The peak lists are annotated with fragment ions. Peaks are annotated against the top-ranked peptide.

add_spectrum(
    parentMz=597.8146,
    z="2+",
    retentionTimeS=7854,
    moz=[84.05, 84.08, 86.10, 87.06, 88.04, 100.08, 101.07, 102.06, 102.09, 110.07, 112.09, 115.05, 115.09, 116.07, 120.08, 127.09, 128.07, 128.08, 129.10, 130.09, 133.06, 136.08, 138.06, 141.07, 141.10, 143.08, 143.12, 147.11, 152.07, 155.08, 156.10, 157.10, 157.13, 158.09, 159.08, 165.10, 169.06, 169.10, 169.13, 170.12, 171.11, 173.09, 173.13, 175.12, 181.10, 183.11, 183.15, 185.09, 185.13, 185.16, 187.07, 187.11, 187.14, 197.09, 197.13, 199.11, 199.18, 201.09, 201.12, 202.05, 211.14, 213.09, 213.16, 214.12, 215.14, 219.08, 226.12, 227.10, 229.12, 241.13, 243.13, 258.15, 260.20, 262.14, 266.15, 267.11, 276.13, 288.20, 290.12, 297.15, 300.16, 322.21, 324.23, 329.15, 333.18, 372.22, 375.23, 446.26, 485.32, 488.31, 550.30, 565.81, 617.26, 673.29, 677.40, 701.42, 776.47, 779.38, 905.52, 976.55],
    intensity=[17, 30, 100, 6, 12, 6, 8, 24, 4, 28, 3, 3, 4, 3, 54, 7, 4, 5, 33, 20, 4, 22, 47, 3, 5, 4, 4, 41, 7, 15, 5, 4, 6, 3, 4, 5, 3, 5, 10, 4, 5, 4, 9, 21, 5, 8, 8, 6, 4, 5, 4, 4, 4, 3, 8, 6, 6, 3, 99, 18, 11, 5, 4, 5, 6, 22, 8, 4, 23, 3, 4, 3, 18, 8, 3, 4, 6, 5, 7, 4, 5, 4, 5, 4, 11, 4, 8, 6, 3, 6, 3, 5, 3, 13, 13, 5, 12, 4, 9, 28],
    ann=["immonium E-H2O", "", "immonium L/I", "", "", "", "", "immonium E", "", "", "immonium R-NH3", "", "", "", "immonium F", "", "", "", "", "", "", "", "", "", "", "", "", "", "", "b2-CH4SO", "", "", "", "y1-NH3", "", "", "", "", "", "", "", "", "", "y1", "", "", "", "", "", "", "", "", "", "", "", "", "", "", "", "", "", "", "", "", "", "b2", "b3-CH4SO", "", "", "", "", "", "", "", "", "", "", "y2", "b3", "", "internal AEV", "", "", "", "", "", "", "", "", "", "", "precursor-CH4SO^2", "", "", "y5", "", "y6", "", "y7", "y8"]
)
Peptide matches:
1) AM[Oxidation]AEVFELLR: confident, 99%
Modified residues: oxidation on M2; Precursor mass error: +2.7 ppm; Cleavages seen: 6 of 9; Source protein: Beta-lactamase-related domain-containing protein (lact-4, Q21523); Residues: 316-325; Organism: Caenorhabditis elegans; Order not shown by the fragments: A1-M2, F6-L8

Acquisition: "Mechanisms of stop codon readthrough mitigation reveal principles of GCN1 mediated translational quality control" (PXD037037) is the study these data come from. Species in the dataset: Caenorhabditis elegans and Homo sapiens. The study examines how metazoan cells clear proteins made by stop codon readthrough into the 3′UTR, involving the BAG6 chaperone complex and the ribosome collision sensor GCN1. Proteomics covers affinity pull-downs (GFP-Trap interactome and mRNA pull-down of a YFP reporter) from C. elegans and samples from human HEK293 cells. Peptides were produced with trypsin as the protease. The mass spectrometer used was Q Exactive HF, with HCD as the fragmentation method.